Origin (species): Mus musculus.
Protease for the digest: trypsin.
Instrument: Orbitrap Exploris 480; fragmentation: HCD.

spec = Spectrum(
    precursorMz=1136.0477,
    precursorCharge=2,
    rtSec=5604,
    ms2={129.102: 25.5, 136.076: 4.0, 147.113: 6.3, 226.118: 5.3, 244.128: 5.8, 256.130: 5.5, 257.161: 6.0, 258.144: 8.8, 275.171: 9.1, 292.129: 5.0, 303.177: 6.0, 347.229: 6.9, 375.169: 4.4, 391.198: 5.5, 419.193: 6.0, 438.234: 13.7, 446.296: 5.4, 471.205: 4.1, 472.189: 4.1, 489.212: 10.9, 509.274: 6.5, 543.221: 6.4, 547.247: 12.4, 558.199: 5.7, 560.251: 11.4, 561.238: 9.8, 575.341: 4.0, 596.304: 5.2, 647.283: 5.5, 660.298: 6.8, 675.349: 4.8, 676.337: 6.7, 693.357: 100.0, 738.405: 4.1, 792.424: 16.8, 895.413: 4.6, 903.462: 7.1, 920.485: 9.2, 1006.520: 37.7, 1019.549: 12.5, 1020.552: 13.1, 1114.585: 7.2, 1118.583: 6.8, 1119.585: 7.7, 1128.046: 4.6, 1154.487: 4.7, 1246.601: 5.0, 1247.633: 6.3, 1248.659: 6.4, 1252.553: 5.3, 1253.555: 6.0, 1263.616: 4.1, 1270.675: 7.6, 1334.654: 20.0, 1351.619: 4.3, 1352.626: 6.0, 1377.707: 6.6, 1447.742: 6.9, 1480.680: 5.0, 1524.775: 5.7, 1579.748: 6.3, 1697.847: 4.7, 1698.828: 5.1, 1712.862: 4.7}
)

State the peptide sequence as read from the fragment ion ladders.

Precursor m/z 1136.0477, charge 2+, neutral mass 2270.081 Da.

The y ladder begins at 19.018 (water plus a proton) and is read from the C-terminus:
y1 147.113: +128.095 = K
y2 275.171: +128.058 = Q
y3 438.234: +163.063 = Y
y4 509.274: +71.040 = A
y5 596.304: +87.030 = S
y6 693.357: +97.053 = P
y7 792.424: +99.067 = V
y8 920.485: +128.061 = Q
y9 1019.549: +99.064 = V
Remaining mass between the last y ion and MH+: 1251.54 = unidentified residues

b-ion ladder, read starting at the N-terminus, from a single proton (1.007):
b 375.169: +374.162 = unidentified residues
b 489.212: +114.043 = N
b 560.251: +71.039 = A
b 647.283: +87.032 = S
b 1252.553: +605.270 = unidentified residues
b 1351.619: +99.066 = V

Putting the steps together: [374.162]NAS[605.270]VQVPSAYQK. This is not a full sequence.

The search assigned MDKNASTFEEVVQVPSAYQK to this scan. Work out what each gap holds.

The gap of 374.162 is MDK, calculated 374.162.
The gap of 605.270 is TFEEV, calculated 605.270.
Peptide mass: 2270.089 Da (calculated).

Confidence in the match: 0.99
Assigned peaks:
693.36,y6
129.10,y1-H2O
792.42,y7
438.23,y3
1020.55,y9+i
1019.55,y9
547.25,int(PSAYQ)
560.25,b5
489.21,b4
920.49,y8
275.17,y2
258.14,y2-NH3
903.46,y8-NH3
509.27,y4
543.22,b5-NH3
147.11,y1
1253.56,b11+i
419.19,int(PSAY)
1352.63,b12+i
257.16,y2-H2O
244.13,int(DK)
256.13,int(PSA)
647.28,b6
1252.55,b11
596.30,y5
292.13,int(YQ)
675.35,y6-H2O
375.17,b3
1351.62,b12
471.21,b4-H2O
472.19,b4-NH3
136.08,imm Y
Apparently also in the isolation window: NGSC[+57.0215]GVSYIAQEPGNYEVSIK (2+, m/z 1136.53): y3 347.23, y4 446.30, y5 575.34, y6 738.41, y9 1006.52, y11 1263.62, y12 1334.65, y13 1447.74, y15 1697.85